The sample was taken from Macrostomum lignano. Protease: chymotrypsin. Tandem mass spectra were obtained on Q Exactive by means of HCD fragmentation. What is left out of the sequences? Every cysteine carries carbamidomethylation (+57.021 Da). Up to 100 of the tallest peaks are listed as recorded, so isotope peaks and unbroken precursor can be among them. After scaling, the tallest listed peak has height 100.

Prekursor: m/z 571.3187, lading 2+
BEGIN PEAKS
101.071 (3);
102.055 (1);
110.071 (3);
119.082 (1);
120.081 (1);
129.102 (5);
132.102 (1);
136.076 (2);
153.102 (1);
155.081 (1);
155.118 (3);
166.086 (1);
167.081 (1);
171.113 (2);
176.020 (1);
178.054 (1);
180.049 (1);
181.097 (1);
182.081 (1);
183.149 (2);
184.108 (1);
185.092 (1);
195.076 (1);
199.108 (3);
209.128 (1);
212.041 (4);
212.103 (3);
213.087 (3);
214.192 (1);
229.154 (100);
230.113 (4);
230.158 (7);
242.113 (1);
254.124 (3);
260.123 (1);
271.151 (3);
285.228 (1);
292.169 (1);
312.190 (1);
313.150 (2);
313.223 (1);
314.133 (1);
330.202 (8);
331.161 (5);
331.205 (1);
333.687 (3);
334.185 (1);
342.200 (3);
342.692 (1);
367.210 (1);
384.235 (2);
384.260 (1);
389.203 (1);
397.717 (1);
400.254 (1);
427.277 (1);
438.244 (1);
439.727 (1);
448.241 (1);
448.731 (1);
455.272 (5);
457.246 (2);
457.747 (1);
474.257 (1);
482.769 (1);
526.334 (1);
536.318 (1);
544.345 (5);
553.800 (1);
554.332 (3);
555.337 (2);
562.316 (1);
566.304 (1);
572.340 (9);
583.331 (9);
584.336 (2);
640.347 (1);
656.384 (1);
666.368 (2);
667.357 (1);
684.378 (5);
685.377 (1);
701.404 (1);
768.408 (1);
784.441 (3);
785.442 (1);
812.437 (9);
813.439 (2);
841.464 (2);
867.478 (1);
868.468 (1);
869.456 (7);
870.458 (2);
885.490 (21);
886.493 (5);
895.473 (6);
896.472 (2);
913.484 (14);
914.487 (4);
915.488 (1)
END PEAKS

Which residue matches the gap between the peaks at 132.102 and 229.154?
Here the gap is 97.052, a match for proline (P) with its residue mass of 97.053.

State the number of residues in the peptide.
Number of residues: 10.

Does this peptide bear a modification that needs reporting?
None to report.

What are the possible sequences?
NRLAQTQTPL
Match confidence: near certain

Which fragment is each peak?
{"229.154": "y2", "885.490": "a8", "913.484": "b8", "583.331": "b5", "812.437": "b7", "330.202": "y3", "230.158": "y2 iso1", "895.473": "b8-H2O", "684.378": "b6", "886.493": "a8 iso1", "331.161": "internal-TQT", "455.272": "b4", "914.487": "b8 iso1", "230.113": "internal-QT", "784.441": "a7", "101.071": "imm(Q)", "333.687": "b6-H2O++", "271.151": "b2", "199.108": "internal-TP", "254.124": "b2-NH3", "212.103": "internal-QT-H2O", "171.113": "internal-TP-CO", "666.368": "b6-H2O", "813.439": "b7 iso1", "457.246": "b8++", "896.472": "b8-H2O iso1", "384.235": "b3", "555.337": "a5", "584.336": "b5 iso1", "313.150": "internal-TQT-H2O", "342.692": "b6++", "656.384": "a6", "181.097": "internal-TP-H2O", "132.102": "y1", "397.717": "b7-H2O++", "292.169": "b5++", "448.241": "b8-H2O++", "312.190": "y3-H2O", "367.210": "b3-NH3", "785.442": "a7 iso1", "562.316": "precursor-H2O++", "685.377": "b6 iso1", "448.731": "b8-NH3++", "667.357": "b6-NH3", "331.205": "y3 iso1", "427.277": "a4", "915.488": "b8 iso2", "438.244": "b4-NH3", "457.747": "b8++ iso1", "566.304": "b5-NH3"}

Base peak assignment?
m/z 229.154 is y2: the last 2 residues (PL), charge 1+.

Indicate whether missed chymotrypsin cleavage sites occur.
Missed cleavages: 1; C-terminal to L3.

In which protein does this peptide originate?
VWFD domain-containing protein (BOX15_Mlig008746g5, A0A267G4B8), residues 1942 to 1951 (shared; other genes: 2).

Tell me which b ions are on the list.
b2, b3, b4, b5, b6, b7 and b8.